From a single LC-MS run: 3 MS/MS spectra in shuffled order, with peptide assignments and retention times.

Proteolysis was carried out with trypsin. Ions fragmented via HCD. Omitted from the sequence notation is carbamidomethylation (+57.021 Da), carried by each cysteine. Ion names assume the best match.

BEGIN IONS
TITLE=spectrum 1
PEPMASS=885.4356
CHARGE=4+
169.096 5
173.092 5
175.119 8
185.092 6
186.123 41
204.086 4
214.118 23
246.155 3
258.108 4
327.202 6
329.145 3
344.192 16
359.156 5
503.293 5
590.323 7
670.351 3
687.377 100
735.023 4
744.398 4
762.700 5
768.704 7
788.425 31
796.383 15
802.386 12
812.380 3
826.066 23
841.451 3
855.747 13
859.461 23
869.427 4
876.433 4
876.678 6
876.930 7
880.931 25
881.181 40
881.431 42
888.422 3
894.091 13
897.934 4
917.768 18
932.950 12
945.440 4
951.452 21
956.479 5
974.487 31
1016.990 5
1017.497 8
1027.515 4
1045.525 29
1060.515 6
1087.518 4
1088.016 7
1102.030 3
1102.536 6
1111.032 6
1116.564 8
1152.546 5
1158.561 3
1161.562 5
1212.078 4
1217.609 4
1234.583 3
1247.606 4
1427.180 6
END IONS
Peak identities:
169.096	internal PA
173.092	internal TA
175.119	y1
185.092	internal PS
186.123	a2
214.118	b2
246.155	y2
258.108	internal AAD
327.202	b3
329.145	internal PGSS
344.192	y7++
359.156	internal TAAD
503.293	y5
590.323	y6
670.351	y7-NH3
687.377	y7
788.425	y8
812.380	b16++
841.451	y9-H2O
855.747	b27+++
859.461	y9
880.931	precursor-H2O++++
881.181	precursor-NH3++++
881.431	precursor-NH3++++ iso1
888.422	b18-H2O++
894.091	b28+++
917.768	b29+++
932.950	b19++
951.452	b30+++
956.479	y10-H2O
974.487	y10
1016.990	b21++
1017.497	b21++ iso1
1027.515	y11-H2O
1045.525	y11
1060.515	b22++
1087.518	b10
1102.030	b23-H2O++
1102.536	b23-H2O++ iso1
1111.032	b23++
1116.564	y12
1152.546	b24-H2O++
1158.561	b11
1161.562	b24++
1212.078	b25++
1217.609	y13
1247.606	b26++
Sequences that fit:
1. NVLSDSRPAM[Oxidation]APGSSHLGAPASTTTAADATPSGSLAR (0.98)
Elution time: 27.1 minutes

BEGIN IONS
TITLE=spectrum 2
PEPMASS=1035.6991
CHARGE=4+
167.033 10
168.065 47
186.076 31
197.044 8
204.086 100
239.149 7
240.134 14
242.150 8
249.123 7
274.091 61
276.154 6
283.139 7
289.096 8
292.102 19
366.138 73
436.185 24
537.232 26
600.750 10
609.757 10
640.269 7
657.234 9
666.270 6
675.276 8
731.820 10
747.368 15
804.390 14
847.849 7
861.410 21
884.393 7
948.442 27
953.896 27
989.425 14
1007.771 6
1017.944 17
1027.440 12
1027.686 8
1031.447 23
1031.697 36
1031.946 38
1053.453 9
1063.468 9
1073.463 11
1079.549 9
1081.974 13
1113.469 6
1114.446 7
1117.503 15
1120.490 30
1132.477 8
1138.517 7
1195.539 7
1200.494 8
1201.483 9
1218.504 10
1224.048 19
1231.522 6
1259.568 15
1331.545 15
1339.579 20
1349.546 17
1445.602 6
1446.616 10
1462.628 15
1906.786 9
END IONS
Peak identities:
242.150	b2
276.154	y2
283.139	internal PGQ
289.096	internal CQ
436.185	y3
537.232	y4
600.750	b10-H2O++
609.757	b10++
640.269	b5-NH3
666.270	b11-H2O++
675.276	b11++
731.820	b12++
747.368	y6
804.390	y7
861.410	y8
884.393	b7-NH3
948.442	y9
953.896	y18++
989.425	b17++
1017.944	y19++
1031.447	precursor-NH3++++
1031.697	precursor-NH3++++ iso1
1031.946	precursor-NH3++++ iso2
1053.453	b18++
1063.468	y10
1073.463	y20-NH3++
1081.974	y20++
1113.469	b9-H2O
1114.446	b9-NH3
1117.503	b19++
1120.490	y11
1138.517	y21++
1195.539	y22++
1200.494	b10-H2O
1201.483	b10-NH3
1218.504	b10
1224.048	y23++
1231.522	y12-NH3
1259.568	y24++
1331.545	b11-H2O
1339.579	y25++
1349.546	b11
1445.602	b12-NH3
1446.616	b25++
1462.628	b12
1906.786	y18
Sequences that fit:
1. QLYDHMIDDSMICAGNLQKPGQDTCQGDSGGPLTCEK (0.99)
Elution time: 34.3 minutes

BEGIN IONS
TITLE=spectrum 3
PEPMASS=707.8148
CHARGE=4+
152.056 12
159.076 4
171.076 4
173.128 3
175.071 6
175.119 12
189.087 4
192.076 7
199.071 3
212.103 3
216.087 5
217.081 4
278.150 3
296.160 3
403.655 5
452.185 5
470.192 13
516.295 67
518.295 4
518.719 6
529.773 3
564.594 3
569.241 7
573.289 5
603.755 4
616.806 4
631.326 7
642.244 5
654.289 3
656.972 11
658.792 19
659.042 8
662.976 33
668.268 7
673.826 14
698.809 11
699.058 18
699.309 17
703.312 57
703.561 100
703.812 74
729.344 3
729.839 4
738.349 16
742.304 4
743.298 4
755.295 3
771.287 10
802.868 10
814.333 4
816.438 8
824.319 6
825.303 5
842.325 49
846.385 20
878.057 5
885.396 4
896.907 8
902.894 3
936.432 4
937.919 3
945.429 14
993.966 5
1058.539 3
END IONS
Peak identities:
171.076	internal ST-H2O
175.071	b2
175.119	y1
189.087	internal ST
199.071	internal TD-H2O
217.081	internal TD
278.150	internal PPT-H2O
296.160	internal PPT
452.185	internal NHEA
470.192	b9++
516.295	y4
518.719	b10++
529.773	y9++
564.594	y15+++
569.241	b11++
573.289	y10++
603.755	b12-H2O++
616.806	y11++
631.326	y5
642.244	b6
662.976	y18+++
668.268	b13-H2O++
673.826	y12++
703.312	precursor-H2O++++
703.561	precursor-NH3++++
703.812	precursor-NH3++++ iso1
729.344	y13-H2O++
729.839	y13-NH3++
738.349	y13++
743.298	a7
771.287	b7
802.868	y14++
814.333	a8
816.438	y7
824.319	b8-H2O
825.303	b8-NH3
842.325	b8
846.385	y15++
896.907	y16++
936.432	y17-H2O++
945.429	y17++
993.966	y18++
1058.539	y9
Sequences that fit:
1. SSTDNHEAPPTSEENSSNQGKDPMIR (0.99)
Elution time: 20.3 minutes